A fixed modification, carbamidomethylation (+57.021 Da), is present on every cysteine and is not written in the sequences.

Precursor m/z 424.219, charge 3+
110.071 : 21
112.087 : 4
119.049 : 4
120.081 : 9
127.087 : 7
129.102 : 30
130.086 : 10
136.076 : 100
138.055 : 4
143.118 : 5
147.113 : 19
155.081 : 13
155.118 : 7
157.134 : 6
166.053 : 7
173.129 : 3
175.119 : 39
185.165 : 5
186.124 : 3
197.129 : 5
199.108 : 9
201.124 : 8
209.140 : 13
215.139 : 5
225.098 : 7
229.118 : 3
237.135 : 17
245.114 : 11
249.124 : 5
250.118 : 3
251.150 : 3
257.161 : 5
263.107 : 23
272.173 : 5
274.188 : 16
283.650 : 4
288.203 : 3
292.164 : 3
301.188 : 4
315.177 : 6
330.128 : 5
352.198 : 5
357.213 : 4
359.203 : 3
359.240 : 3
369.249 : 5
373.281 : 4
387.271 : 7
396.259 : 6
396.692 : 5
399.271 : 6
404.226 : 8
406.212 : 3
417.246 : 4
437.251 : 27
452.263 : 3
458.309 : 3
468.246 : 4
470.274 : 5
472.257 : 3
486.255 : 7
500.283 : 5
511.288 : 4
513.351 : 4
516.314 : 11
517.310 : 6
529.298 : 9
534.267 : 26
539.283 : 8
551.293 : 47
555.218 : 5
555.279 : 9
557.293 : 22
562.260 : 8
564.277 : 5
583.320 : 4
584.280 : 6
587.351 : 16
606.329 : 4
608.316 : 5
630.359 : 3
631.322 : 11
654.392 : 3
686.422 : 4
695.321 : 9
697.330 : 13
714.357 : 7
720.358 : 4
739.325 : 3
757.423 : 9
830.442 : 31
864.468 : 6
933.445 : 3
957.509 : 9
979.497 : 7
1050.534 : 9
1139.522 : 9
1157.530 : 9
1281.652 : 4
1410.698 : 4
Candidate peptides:
  KVEEAYNYVR (99%)
Modifications: none | Elemental formula: C57H87N15O18 | Explained intensity: 37% | Backbone bonds with an ion: 7 of 9 | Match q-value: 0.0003 | Neutral mass: 1269.635 Da | Order not shown by the fragments: K1-E3
Fragment assignments: 175.119 (y1 +R) | 274.188 (y2 +V) | 437.251 (y3 +Y) | 551.293 (y4 +N) | 714.357 (y5 +Y) | 357.213 (b3 +KVE) | 486.255 (b4 +E) | 557.293 (b5 +A) | 720.358 (b6 +Y) | 257.161 (y2-NH3) | 534.267 (y4-NH3) | 697.330 (y5-NH3) | 468.246 (b4-H2O) | 539.283 (b5-H2O) | 529.298 (a5) | 330.128 (int(EEA)) | 112.087 (imm. R-NH3) | 136.076 (imm. Y)

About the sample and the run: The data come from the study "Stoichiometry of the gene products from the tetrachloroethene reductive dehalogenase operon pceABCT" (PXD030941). Proteolytic enzyme: trypsin. For these measurements the instrument was Orbitrap Exploris 480.